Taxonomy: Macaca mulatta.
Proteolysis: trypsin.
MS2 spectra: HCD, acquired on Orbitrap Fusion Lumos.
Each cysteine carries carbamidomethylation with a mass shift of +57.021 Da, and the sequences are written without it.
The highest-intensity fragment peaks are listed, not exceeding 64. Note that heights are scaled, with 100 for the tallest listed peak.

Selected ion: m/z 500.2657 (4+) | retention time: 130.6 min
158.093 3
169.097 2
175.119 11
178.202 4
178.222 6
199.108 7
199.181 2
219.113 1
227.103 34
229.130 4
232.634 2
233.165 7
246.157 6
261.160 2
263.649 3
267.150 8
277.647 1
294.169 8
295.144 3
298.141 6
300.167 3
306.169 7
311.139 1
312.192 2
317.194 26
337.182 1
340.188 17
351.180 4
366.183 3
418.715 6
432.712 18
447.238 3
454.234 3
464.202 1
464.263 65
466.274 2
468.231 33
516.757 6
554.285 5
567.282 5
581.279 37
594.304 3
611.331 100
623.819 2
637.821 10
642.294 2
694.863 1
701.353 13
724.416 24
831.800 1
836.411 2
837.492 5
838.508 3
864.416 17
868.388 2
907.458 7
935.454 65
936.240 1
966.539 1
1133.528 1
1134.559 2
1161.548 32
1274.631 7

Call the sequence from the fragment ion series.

The precursor, m/z 500.2657 with charge state 4+, has neutral mass 1997.034 Da.

y ladder, starting at 19.018 for water plus a proton, read from the C-terminus:
y1 175.119: +156.101 = R
y2 246.157: +71.038 = A
y3 317.194: +71.037 = A
y4 464.263: +147.069 = F
y5 611.331: +147.068 = F
y6 724.416: +113.085 = L/I
y7 837.492: +113.076 = L/I
y8 966.539: +129.047 = E
From the final y ion to the full peptide (MH+): 1031.50 = a gap, not read here

We read the b series from the N-terminus, starting from a proton (1.007):
b2 294.169: +293.162 = a gap that could be H + R
b4 554.285: +260.116 = a gap that could be L/I + M(+15.99), or P + Y
b5 701.353: +147.068 = F
b6 864.416: +163.063 = Y
b7 935.454: +71.038 = A
b9 1161.548: +226.094 = a gap that could be E + P
b10 1274.631: +113.083 = L/I

b 935.454 plus y 966.539 differs from the neutral mass plus two protons by 97.06 = P

These steps get as far as [293.162 Da][260.116 Da]FYAPELLFFAAR, leaving the gaps open. L = Leu or Ile.

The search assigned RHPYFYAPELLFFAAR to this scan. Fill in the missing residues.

Gap 293.162 -> RH (293.160)
Gap 260.116 -> PY (260.116)
The whole peptide comes to 1997.031 Da, against 1997.034 measured.

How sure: 99%
Fragment assignments:
  175.119 y1
  246.157 y2
  317.194 y3
  464.263 y4
  232.634 y4++
  611.331 y5
  306.169 y5++
  724.416 y6
  837.492 y7
  966.539 y8
  294.169 b2
  554.285 b4
  277.647 b4++
  701.353 b5
  351.180 b5++
  864.416 b6
  432.712 b6++
  935.454 b7
  468.231 b7++
  516.757 b8++
  1161.548 b9
  581.279 b9++
  1274.631 b10
  637.821 b10++
  158.093 y1-NH3
  229.130 y2-NH3
  300.167 y3-NH3
  447.238 y4-NH3
  594.304 y5-NH3
  907.458 a7
  169.097 internal-AP
  199.108 internal-PE-CO
  219.113 internal-FA
  227.103 internal-PE
  233.165 internal-LF-CO
  261.160 internal-LF
  267.150 internal-FF-CO
  295.144 internal-FF
  298.141 internal-APE
  311.139 internal-YF
  340.188 internal-PEL
  366.183 internal-FFA
  642.294 internal-PYFYA